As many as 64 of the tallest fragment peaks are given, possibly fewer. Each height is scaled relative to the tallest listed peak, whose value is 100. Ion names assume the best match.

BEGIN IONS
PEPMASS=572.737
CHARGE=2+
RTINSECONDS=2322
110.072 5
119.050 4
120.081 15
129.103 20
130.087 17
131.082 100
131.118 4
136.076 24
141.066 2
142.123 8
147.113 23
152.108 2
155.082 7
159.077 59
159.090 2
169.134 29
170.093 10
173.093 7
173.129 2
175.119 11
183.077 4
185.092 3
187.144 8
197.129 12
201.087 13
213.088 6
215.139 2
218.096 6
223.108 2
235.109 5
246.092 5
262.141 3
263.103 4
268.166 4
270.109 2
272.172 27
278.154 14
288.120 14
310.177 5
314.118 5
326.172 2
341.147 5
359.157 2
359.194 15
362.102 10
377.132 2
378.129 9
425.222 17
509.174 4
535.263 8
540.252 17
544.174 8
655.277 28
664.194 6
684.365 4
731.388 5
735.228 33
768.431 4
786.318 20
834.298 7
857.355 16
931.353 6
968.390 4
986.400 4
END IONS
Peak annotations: 147.113: y1 +K; 278.154: y2 +M; 425.222: y3 +F; 540.252: y4 +D; 655.277: y5 +D; 786.318: y6 +M; 857.355: y7 +A; 986.400: y8 +E; 159.077: b2 +SA; 288.120: b3 +E; 359.157: b4 +A; 129.103: y1-H2O; 130.087: y1-NH3; 968.390: y8-H2O; 141.066: b2-H2O; 270.109: b3-H2O; 341.147: b4-H2O; 131.082: a2; 173.093: internal AE-CO; 183.077: internal AE-H2O; 201.087: internal AE; 235.109: internal DF-CO; 263.103: internal DF; 362.102: internal MDD; 378.129: internal DDF; 509.174: internal MDDF; 120.081: imm(F)
Assignment: SAEAMDDFMK [99%]
Modified residues: none
Chemical formula: C47H73N11O18S2
Matched intensity: 60%
Bond coverage: 8 of 9
From protein: 6-phosphofructo-2-kinase/fructose-2,6-bisphosphatase 3 (PFKFB3, Q16875)
Species: Homo sapiens
Observed mass: 1143.459 Da
Order taken from the database: S1-A2

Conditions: The origin of the sample is Homo sapiens. These are HCD spectra.